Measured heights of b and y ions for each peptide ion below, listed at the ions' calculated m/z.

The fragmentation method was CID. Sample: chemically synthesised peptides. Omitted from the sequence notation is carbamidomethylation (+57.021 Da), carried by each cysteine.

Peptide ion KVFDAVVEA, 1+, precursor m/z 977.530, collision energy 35
375.239 18 b3
490.266 242 b4
561.303 73 b5
603.298 34 y6
660.372 578 b6
750.367 28 y7
759.440 999 b7
849.435 16 y8
888.483 911 b8

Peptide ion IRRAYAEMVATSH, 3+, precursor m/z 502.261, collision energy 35
156.077 572 y1
208.100 13 y4++
213.650 23 b3++
243.109 96 y2
249.169 16 b4++
270.192 33 b2
330.701 22 b5++
344.156 80 y3
366.219 51 b6++
426.294 322 b3
496.261 408 b8++
497.331 28 b4
514.262 45 y5
540.245 73 y10++
545.795 239 b9++
581.313 544 b10++
618.296 201 y11++
631.837 732 b11++
645.302 109 y6
660.394 280 b5
675.353 999 b12++
696.346 19 y12++
731.431 6 b6
774.345 40 y7
845.382 28 y8
860.474 8 b7
1008.445 1 y9
1079.483 4 y10
1161.620 8 b10

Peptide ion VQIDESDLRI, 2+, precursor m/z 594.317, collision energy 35
228.134 336 b2
288.203 67 y2
302.177 1 y5++
341.218 101 b3
366.698 2 y6++
401.287 181 y3
424.211 4 y7++
456.245 44 b4
480.753 18 y8++
516.314 65 y4
528.770 428 b9++
544.783 90 y9++
585.288 63 b5
603.346 118 y5
672.320 21 b6
732.389 125 y6
787.347 97 b7
847.416 503 y7
900.431 46 b8
960.500 999 y8
1056.532 21 b9
1088.558 9 y9

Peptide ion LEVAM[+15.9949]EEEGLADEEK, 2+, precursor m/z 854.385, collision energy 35
243.134 53 b2
276.155 76 y2
342.202 121 b3
381.187 3 y7++
405.198 120 y3
413.239 69 b4
510.230 3 y9++
520.225 575 y4
560.275 117 b5
574.751 2 y10++
591.262 991 y5
648.269 174 y11++
683.788 156 y12++
689.317 165 b6
704.346 217 y6
733.322 920 y13++
761.368 999 y7
797.843 77 y14++
818.360 245 b7
890.410 595 y8
947.403 314 b8
1004.424 122 b9
1019.453 617 y9
1117.508 452 b10
1148.495 693 y10
1188.545 316 b11
1295.531 545 y11
1303.572 188 b12
1366.568 667 y12
1432.615 111 b13
1465.636 229 y13
1561.657 96 b14
1594.679 6 y14

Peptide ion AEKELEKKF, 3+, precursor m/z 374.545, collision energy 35
166.086 137 y1
201.087 167 b2
211.642 114 y3++
229.616 8 b4++
276.163 28 y4++
286.158 12 b5++
294.181 77 y2
329.182 62 b3
332.705 585 y5++
350.679 48 b6++
397.226 44 y6++
422.276 116 y3
458.225 212 b4
461.274 999 y7++
478.774 293 b8++
525.795 410 y8++
551.319 57 y4
571.309 20 b5
664.403 22 y5
700.351 60 b6
793.445 50 y6
828.446 38 b7

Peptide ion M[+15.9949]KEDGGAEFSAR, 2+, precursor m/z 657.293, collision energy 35
246.156 13 y2
276.138 276 b2
333.188 105 y3
353.147 2 b7++
369.182 8 y7++
405.180 258 b3
455.207 4 y9++
480.257 304 y4
491.203 10 b9++
520.207 431 b4
534.719 15 b10++
570.237 24 b11++
577.229 42 b5
583.775 129 y11++
609.299 164 y5
634.250 39 b6
680.336 103 y6
705.287 60 b7
737.358 185 y7
794.379 865 y8
834.330 177 b8
909.406 999 y9
981.398 61 b9
1038.449 879 y10
1068.430 25 b10
1139.467 51 b11
1166.544 178 y11

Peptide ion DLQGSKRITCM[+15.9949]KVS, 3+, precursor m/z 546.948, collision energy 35
167.110 3 y3++
205.118 51 y2
229.118 136 b2
315.166 8 b6++
320.643 6 y5++
333.213 14 y3
357.177 43 b3
371.167 27 y6++
393.217 18 b7++
414.198 63 b4
427.709 37 y7++
449.759 73 b8++
480.249 97 y4
500.283 146 b9++
501.230 68 b5
569.807 52 y9++
580.298 179 b10++
613.323 140 y10++
629.325 28 b6
640.279 48 y5
641.834 562 y11++
653.816 231 b11++
705.863 701 y12++
717.863 999 b12++
741.327 26 y6
762.405 27 y13++
767.397 175 b13++
785.426 9 b7
854.411 11 y7
898.510 7 b8
999.558 5 b9
1010.512 3 y8
1159.589 1 b10
1225.639 1 y10
1306.624 1 b11

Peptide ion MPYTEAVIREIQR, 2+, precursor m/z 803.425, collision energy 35
303.178 97 y2
392.164 389 b3
416.262 602 y3
457.283 45 y7++
492.801 916 y8++
493.212 916 b4
531.276 62 b9++
545.304 528 y4
557.322 140 y9++
595.797 107 b10++
607.846 303 y10++
622.254 194 b5
652.339 80 b11++
689.378 999 y11++
693.291 187 b6
701.405 174 y5
716.369 263 b12++
737.904 699 y12++
792.360 175 b7
814.489 110 y6
905.444 77 b8
913.558 129 y7
984.595 289 y8
1061.545 320 b9
1113.637 74 y9
1190.587 517 b10
1214.685 127 y10
1303.672 309 b11
1377.749 33 y11
1431.730 930 b12
1474.801 16 y12